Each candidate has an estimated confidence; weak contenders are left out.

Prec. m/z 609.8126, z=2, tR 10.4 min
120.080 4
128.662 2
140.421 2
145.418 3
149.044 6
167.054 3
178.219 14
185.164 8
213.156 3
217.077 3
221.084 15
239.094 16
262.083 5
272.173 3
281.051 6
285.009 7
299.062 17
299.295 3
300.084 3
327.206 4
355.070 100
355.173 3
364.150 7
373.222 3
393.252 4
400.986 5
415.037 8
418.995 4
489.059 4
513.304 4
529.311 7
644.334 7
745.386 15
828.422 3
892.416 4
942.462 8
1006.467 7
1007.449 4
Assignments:
* 272.173 = y2+
* 373.222 = y3+
* 529.311 = y5+
* 644.334 = y6+
* 745.386 = y7+
* 892.416 = y8+
* 1006.467 = y9+
* 213.156 = b2+
* 327.206 = b3+
* 828.422 = y8-CH4SO+
* 942.462 = y9-CH4SO+
* 185.164 = a2+
Peptide call: IVNM[+15.9949]TN[+0.9840]GVTPR (0.99)
Modified residues: oxidation on M4 and deamidation on N6
Chemical formula: C50H87N15O18S
Monoisotopic mass: 1217.6074 Da
Matched intensity: 22%
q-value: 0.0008
Source protein: Uncharacterized protein (I4F81_011762, A0ACC3CG76)
Location: 507-517
Measured neutral mass: 1217.611 Da

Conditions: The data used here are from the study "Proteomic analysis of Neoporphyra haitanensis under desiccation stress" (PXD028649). The sample under study is from Pyropia haitanensis. Recorded for this sample: material: thalli; treatment: hydrated (control). Protein cleavage by trypsin. Fragment spectra were generated by HCD and measured on Orbitrap Fusion Lumos.